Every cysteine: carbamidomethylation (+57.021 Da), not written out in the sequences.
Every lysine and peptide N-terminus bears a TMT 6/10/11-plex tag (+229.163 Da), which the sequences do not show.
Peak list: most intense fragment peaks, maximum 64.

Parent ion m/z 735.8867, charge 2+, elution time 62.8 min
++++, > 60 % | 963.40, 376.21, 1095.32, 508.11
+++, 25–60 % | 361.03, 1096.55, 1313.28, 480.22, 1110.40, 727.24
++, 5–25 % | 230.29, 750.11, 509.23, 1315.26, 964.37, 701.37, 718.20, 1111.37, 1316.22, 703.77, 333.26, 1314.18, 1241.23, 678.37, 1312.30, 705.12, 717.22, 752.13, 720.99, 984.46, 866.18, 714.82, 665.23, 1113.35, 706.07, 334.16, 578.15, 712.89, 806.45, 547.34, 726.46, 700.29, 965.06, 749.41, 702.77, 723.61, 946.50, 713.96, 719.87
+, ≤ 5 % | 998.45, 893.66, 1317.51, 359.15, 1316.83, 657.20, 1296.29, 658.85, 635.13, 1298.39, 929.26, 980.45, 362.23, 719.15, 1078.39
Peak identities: 376.21 y1; 578.15 y3; 665.23 y4; 333.26 y4^2; 752.13 y5; 866.18 y6; 963.40 y7; 1110.40 y8; 361.03 b1; 508.11 b2; 980.45 b7; 1095.32 b8; 359.15 y1-17; 1078.39 b8-17; 480.22 a2; 509.23 b2 13C; 964.37 y7 13C; 1111.37 y8 13C
Best match: MFPNSSSDK (prob. 0.99)
Elemental formula: C58[13C]8H105N13[15N]2O20S
Calculated mass: 1469.7590 Da
Cleavages seen: 8 of 8
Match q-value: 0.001
Protein match: SLIT-ROBO Rho GTPase-activating protein 3 (Srgap3, Q812A2)
Protein positions: 1087-1095
Precursor neutral mass: 1469.759 Da

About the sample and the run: Species in the dataset: Homo sapiens and Mus musculus. Sample details: material: hippocampus; tmt channels: Ubqln2 knockout and wild type littermates mixed; method: TMT10-plex SPS-MS3, Orbitrap Fusion; fraction: 12. Proteolysis was carried out with trypsin. Method used for fragmentation: CID. Fragment masses are of low resolution, good to about 0.5 m/z.